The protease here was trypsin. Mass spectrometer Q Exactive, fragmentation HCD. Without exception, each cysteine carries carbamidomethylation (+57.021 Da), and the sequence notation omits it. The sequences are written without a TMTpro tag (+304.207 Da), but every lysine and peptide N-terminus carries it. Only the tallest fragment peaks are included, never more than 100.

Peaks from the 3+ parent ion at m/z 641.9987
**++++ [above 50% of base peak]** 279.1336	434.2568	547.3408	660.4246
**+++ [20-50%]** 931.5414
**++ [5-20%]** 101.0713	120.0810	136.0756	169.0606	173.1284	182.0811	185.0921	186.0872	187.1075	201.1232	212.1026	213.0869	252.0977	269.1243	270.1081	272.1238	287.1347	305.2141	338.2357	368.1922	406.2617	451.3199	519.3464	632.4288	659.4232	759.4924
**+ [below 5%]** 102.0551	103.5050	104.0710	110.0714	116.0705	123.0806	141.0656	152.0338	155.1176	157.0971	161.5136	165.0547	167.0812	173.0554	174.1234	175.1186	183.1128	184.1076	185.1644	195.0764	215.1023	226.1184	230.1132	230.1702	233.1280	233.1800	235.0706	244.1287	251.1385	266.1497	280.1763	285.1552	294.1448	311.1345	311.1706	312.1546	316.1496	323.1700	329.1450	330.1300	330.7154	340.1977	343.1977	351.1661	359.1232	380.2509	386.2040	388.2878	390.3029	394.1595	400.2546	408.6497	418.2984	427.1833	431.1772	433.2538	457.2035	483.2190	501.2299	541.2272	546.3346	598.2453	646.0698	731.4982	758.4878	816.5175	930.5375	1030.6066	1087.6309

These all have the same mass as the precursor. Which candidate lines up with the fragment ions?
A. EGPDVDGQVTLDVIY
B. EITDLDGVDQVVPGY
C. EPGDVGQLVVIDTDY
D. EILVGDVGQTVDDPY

It's D: EILVGDVGQTVDDPY. Matching the b and y ions to the spectrum gives 2 for A, 3 for B, 2 for C and 11 for D.

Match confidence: near certain, 99%
Assigned peaks: 660.42 is b3 | 547.34 is b2 | 279.13 is y2 | 434.26 is b1 | 931.54 is b6 | 759.49 is b4 | 272.12 is int VGD | 173.13 is int TV-CO | 269.12 is int GQT-H2O | 136.08 is Imm-Y | 186.09 is int GQ | 519.35 is a2 | 213.09 is int DP | 201.12 is int TV | 406.26 is a1 | 632.43 is a3 | 101.07 is Imm-Q | 305.21 is intact tag | 187.11 is int DV-CO | 287.13 is int GQT | 185.09 is int DP-CO | 182.08 is y1 | 212.10 is int QT-H2O | 431.18 is int TVDD | 157.10 is int VG | 215.10 is int DV | 816.52 is b5 | 1030.61 is b7 | 394.16 is y3 | 183.11 is int TV-H2O | 285.16 is int VGQ | 316.15 is int TVD | 330.13 is int VDD | 230.11 is int QT | 1087.63 is b8 | 329.15 is int GDVG | 386.20 is int VGQT | 731.50 is a4 | 102.06 is Imm-E | 173.06 is int GD | 427.18 is int VDDP